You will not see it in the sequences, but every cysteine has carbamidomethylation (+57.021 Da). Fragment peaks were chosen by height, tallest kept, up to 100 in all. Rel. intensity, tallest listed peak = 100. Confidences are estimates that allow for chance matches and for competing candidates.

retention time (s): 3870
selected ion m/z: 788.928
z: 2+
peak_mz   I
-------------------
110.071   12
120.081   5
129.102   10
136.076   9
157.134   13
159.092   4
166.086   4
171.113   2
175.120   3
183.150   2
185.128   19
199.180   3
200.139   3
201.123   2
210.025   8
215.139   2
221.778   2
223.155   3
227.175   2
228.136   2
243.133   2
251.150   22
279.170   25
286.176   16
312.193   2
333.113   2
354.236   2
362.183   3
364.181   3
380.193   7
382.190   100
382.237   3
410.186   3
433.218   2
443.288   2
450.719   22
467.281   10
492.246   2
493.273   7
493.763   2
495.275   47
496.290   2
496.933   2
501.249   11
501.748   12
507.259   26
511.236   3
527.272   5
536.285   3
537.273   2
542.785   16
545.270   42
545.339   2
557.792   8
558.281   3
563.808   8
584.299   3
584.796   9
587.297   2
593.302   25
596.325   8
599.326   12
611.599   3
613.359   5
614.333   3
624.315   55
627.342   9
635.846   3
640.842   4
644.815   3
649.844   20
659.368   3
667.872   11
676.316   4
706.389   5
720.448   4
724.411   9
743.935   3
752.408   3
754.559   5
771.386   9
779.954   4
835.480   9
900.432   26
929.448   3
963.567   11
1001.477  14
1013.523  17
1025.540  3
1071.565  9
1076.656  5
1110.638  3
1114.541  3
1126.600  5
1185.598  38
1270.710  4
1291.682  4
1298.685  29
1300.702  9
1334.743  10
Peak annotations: y1 = 166.086; y2 = 279.170; y12 = 1291.682; b2 = 185.128; b3 = 286.176; b11 = 1071.565; b11++ = 536.285; b12 = 1185.598; b12++ = 593.302; b13 = 1298.685; b13++ = 649.844; b14++ = 706.389; b6-H2O = 599.326; b10-NH3++ = 492.246; b11-H2O++ = 527.272; b12-H2O++ = 584.299; b12-NH3++ = 584.796; b13-H2O++ = 640.842; a2 = 157.134; internal ITP = 312.193; internal TPPH = 433.218; internal PPHPAS = 587.297; imm(H) = 110.071; imm(F) = 120.081
Peptide: AITPPHPASQANIIF (confidence 40%)
Precursor neutral mass: 1575.841 Da

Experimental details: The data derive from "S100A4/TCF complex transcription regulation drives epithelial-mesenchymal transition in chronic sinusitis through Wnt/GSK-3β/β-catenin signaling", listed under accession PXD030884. Sample species: Homo sapiens. Experimental condition: material: nasal mucosa tissue; clinical group: chronic rhinosinusitis. Digestion: trypsin. Setup: Q Exactive HF, HCD.